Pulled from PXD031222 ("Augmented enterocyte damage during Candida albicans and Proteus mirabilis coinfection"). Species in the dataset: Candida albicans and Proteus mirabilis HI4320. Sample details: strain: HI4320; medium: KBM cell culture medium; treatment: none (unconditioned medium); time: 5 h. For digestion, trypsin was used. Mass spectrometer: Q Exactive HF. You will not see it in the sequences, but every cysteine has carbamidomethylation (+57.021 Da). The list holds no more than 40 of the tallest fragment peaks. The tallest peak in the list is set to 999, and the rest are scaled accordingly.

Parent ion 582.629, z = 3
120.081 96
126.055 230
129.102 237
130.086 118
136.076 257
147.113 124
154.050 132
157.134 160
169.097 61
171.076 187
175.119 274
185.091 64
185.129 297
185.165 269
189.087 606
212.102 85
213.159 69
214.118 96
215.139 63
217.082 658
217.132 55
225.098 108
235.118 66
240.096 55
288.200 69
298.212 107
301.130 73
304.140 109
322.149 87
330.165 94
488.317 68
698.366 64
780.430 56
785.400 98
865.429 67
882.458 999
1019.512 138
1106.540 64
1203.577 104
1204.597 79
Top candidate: SEIVNPSHPSSWHLR, firm, 99%
Mods: none
Elemental formula: C77H116N24O23
Share of listed intensity explained: 61%
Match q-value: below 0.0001
Protein: Lipoprotein (PMI2770, B4EYT4)
Protein's organism: Proteus mirabilis
Precursor neutral mass: 1744.865 Da
Order not fixed by the main ion series: S1-E2, V4-P6, S11-H13
Matched peaks:
120.081 96 unknown
126.055 230 unknown
129.102 237 unknown
130.086 118 unknown
136.076 257 unknown
147.113 124 unknown
154.050 132 unknown
157.134 160 unknown
169.097 61 unknown
171.076 187 unknown
175.119 274 y1
185.091 64 int PS
185.129 297 unknown
185.165 269 int IV-CO
189.087 606 a2
212.102 85 int NP
213.159 69 int IV
214.118 96 int VN
215.139 63 unknown
217.082 658 b2
217.132 55 unknown
225.098 108 int SH
235.118 66 int HP
240.096 55 unknown
288.200 69 y2
298.212 107 unknown
301.130 73 unknown
304.140 109 int PSH-H2O
322.149 87 int PSH
330.165 94 b3
488.317 68 unknown
698.366 64 y5
780.430 56 unknown
785.400 98 y6
865.429 67 y7-NH3
882.458 999 y7
1019.512 138 y8
1106.540 64 y9
1203.577 104 unknown
1204.597 79 unknown